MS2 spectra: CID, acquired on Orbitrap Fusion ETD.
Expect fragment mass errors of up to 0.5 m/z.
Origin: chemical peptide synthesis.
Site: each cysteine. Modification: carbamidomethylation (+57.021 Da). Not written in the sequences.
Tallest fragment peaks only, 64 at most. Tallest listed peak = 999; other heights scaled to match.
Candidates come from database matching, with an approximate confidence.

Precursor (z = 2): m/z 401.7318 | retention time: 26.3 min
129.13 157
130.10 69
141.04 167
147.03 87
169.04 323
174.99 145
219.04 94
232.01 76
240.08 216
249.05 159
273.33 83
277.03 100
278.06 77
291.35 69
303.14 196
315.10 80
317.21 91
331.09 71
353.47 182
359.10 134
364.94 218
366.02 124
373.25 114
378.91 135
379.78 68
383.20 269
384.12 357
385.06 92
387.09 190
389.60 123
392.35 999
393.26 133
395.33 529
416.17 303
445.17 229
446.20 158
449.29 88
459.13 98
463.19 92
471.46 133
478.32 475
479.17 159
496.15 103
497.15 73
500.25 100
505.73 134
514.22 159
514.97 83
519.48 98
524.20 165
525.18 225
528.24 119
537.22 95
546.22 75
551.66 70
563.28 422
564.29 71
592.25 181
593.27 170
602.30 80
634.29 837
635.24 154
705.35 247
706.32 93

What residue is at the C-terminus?
Arginine, i.e. R.

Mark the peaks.
a2: 141.04
b2: 169.04
y1: 174.99
y2: 232.01
b3: 240.08
y3: 303.14
b4: 387.09
parent-H2O²⁺: 392.35
y4: 416.17
b5: 500.25
y5-NH3: 546.22
y5: 563.28
y5 13C: 564.29
y6: 634.29
y6 13C: 635.24
y7: 705.35
y7 13C: 706.32

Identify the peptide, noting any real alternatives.
PAAFLAGR
Confidence: 99%

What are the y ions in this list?
y1, y2, y3, y4, y5, y6 and y7.

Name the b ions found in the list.
b2, b3, b4 and b5.